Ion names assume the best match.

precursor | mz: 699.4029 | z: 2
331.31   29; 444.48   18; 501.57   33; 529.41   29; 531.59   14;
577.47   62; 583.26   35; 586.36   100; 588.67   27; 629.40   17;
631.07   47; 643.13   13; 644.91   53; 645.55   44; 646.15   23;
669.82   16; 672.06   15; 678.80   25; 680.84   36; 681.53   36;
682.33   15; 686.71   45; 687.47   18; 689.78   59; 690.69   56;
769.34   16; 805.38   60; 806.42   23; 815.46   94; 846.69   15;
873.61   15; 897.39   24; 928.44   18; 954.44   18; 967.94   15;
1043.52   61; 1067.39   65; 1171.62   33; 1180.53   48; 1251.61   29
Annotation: 331.31 (y(3)) | 444.48 (y(4)) | 501.57 (y(5)) | 583.26 (b(5)) | 586.36 (y(11)++) | 629.40 (y(6)) | 643.13 (y(12)++) | 769.34 (b(7)) | 815.46 (y(8)) | 897.39 (b(8)) | 928.44 (y(9)) | 954.44 (b(9)) | 1043.52 (y(10)) | 1067.39 (b(10)) | 1171.62 (y(11)) | 1180.53 (b(11)) | 1251.61 (b(12))
Best candidate: IIQDLDAQGLLAK (prob. 99%)
Modifications: none; Formula: C62H108N16O20; Precursor mass error: -1.0 ppm; Intensity explained: 47%; Backbone bonds with an ion: 11 of 12; Neutral mass: 1396.791 Da; Order taken from the database: D6-A7

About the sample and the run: Species listed for the study: Bathymodiolus thermophilus and Bathymodiolus azoricus. Sample conditions: material: gill tissue. Proteolysis was carried out with trypsin. Fragments were measured at unit resolution, so match them within 0.5 m/z.